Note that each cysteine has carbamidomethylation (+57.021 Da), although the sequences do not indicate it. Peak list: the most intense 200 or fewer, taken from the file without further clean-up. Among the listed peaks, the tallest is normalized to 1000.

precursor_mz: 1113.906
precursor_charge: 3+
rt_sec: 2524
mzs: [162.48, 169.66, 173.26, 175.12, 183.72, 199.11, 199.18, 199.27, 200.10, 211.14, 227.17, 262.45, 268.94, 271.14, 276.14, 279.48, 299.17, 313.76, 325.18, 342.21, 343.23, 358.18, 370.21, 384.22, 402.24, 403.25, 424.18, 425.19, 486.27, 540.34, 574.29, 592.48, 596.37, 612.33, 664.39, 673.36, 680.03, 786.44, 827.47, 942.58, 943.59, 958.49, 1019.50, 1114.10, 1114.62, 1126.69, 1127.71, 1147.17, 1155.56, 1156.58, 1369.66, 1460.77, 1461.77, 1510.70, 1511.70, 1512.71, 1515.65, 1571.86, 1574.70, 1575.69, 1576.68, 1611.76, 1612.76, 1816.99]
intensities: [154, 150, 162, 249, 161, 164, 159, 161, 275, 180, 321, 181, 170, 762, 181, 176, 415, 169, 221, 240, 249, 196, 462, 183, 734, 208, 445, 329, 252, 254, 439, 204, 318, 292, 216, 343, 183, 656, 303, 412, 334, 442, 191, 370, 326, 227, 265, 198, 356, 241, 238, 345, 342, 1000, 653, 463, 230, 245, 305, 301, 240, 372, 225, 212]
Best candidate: AAGAVILEPIM[+15.9949]KIEVITPEENM[+15.9949]GDIVGDLNR [probable]
Mods: oxidation on M11 and oxidation on M22
Molecular formula: C144H243N37O49S2
Theoretical neutral mass: 3338.7102 Da
Explained intensity: 45%
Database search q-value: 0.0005
Species: Flavobacterium johnsoniae
Measured neutral mass: 3338.696 Da
Fragment ions: y1 = 175.12, b3 = 200.10, b4 = 271.14, int AGAV = 299.17, a5 = 342.21, int PIM[+15.9949] = 358.18, b5 = 370.21, y3 = 402.24, y3 M+1 = 403.25, y5 = 574.29, b7 = 596.37, y6 = 673.36, y7 = 786.44, y9 = 958.49, y11-64 = 1155.56, y14-64 = 1510.70, y14-64 M+1 = 1511.70, y14-64 M+2 = 1512.71, y14 = 1574.70, y14 M+1 = 1575.69

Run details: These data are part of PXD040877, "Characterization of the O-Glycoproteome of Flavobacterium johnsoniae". Organism: Flavobacterium johnsoniae UW101. Sample conditions: strain: UW101; material: soluble fraction; extract: SDS-PAGE gel bands, trypsin digest. Digestion protease: trypsin. Acquisition was done on Orbitrap Fusion Lumos.